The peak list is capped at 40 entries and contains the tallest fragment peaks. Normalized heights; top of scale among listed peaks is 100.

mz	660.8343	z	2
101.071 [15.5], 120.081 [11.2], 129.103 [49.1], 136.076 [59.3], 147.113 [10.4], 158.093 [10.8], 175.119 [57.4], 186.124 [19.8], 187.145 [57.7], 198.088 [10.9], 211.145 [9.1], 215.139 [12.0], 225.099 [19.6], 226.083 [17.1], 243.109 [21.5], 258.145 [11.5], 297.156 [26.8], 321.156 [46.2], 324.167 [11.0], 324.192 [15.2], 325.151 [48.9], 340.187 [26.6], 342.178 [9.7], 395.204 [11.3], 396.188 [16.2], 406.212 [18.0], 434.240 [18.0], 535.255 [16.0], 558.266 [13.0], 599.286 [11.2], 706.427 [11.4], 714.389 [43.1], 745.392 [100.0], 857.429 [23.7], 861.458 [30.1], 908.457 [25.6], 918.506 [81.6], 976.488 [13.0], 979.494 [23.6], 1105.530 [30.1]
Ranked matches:
* QNVAYPLEMQK: 99%
Modifications: none
Molecular formula: C58H93N15O18S
Intensity explained: 51%
Measured neutral mass: 1319.654 Da
Assignments:
101.071: a1
129.103: y1-H2O
136.076: immonium Y
147.113: y1
211.145: internal PL
225.099: b2-H2O
226.083: b2-NH3
243.109: b2
258.145: y2-NH3
324.167: b3-H2O
325.151: b3-NH3
340.187: internal PLE
342.178: b3
395.204: b4-H2O
396.188: b4-NH3
406.212: y3
535.255: y4
558.266: b5-H2O
599.286: internal PLEMQ
745.392: y6
908.457: y7
979.494: y8

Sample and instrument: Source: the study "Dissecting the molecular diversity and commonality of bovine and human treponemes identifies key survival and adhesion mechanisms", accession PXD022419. Recorded for this sample: organism: Treponema phagedenis; material: cell pellet. The peptides result from digestion with trypsin. Measurements were performed with Q Exactive as the instrument.